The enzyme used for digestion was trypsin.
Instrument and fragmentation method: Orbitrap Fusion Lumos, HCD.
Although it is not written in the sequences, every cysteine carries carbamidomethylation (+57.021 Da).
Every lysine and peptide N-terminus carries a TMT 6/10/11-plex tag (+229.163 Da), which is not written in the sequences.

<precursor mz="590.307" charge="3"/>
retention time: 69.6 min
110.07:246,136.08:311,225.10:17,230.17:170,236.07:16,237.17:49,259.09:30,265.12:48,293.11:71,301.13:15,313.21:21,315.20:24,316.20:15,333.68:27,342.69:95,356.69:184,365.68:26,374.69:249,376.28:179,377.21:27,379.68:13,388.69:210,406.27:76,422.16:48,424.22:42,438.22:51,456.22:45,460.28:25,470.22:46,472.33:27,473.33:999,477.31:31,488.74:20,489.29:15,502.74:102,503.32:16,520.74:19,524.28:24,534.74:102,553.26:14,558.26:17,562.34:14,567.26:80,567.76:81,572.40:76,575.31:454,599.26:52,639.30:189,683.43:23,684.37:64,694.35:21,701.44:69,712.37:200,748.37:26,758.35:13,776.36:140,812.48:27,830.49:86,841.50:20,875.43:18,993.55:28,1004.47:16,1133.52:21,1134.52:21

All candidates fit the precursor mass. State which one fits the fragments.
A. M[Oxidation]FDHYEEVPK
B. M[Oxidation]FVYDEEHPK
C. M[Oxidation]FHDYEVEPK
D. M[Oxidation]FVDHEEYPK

Final answer: A, M[Oxidation]FDHYEEVPK. Matched fragment ions of the b and y series: 15 for A, 5 for B, 12 for C and 11 for D.

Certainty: very high
Ion assignments: 376.28: y1, 473.33: y2, 237.17: y2++, 572.40: y3, 701.44: y4, 830.49: y5, 993.55: y6, 377.21: b1, 524.28: b2, 639.30: b3, 776.36: b4, 388.69: b4++, 470.22: b5++, 534.74: b6++, 599.26: b7++, 683.43: y4-H2O, 812.48: y5-H2O, 460.28: b2-CH4SO, 575.31: b3-CH4SO, 712.37: b4-CH4SO, 758.35: b4-H2O, 379.68: b4-H2O++, 875.43: b5-CH4SO, 1004.47: b6-CH4SO, 1133.52: b7-CH4SO, 748.37: a4, 259.09: internal EE, 265.12: internal YE-CO, 293.11: internal YE, 301.13: internal HY, 422.16: internal YEE, 110.07: H immonium, 136.08: Y immonium, 230.17: cleaved tag, 1134.52: b7-CH4SO iso1